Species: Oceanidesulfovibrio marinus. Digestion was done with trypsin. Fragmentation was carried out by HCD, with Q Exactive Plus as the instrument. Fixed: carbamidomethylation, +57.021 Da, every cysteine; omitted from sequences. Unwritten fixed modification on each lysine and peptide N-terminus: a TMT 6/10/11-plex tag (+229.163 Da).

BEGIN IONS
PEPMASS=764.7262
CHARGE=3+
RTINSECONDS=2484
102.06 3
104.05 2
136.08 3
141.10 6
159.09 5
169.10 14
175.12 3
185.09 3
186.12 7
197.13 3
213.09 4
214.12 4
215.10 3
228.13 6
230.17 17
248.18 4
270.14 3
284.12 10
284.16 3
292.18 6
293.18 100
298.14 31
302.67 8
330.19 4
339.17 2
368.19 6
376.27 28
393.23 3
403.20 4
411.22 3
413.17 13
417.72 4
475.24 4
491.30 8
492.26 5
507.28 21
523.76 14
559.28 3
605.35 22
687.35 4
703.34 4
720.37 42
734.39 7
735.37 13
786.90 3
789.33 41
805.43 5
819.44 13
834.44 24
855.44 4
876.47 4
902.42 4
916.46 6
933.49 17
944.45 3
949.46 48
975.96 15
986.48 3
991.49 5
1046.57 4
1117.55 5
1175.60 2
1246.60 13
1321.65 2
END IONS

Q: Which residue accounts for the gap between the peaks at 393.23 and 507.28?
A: The match is asparagine (N): gap 114.05, residue mass 114.04.

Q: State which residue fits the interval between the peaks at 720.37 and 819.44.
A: Spacing 99.07 -> valine (V), residue mass 99.07.

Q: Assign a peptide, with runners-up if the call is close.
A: YNPMVDPAEINVDNDK
Match confidence: firm

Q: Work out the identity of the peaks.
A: 376.27 is y1; 491.30 is y2; 605.35 is y3; 720.37 is y4; 819.44 is y5; 933.49 is y6; 1046.57 is y7; 393.23 is b1; 507.28 is b2; 735.37 is b4; 834.44 is b5; 949.46 is b6; 1117.55 is b8; 1246.60 is b9; 703.34 is y4-NH3; 916.46 is y6-NH3; 141.10 is int. PA-CO; 169.10 is int. PA; 185.09 is int. DP-CO; 186.12 is int. NV-CO; 213.09 is int. DP; 214.12 is int. NV; 215.10 is int. VD; 228.13 is int. IN; 284.12 is int. DPA; 298.14 is int. PAE; 411.22 is int. PAEI; 413.17 is int. DPAE; 102.06 is immonium E; 104.05 is immonium M; 136.08 is immonium Y; 230.17 is whole tag

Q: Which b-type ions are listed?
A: b1, b2, b4, b5, b6, b8 and b9.

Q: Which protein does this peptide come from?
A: Small ribosomal subunit protein bS16 (rpsP, A0A6P1ZKR2), residues 40 to 55.

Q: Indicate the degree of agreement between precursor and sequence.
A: The m/z should be 764.7243 in theory, so the error is +2.5 ppm.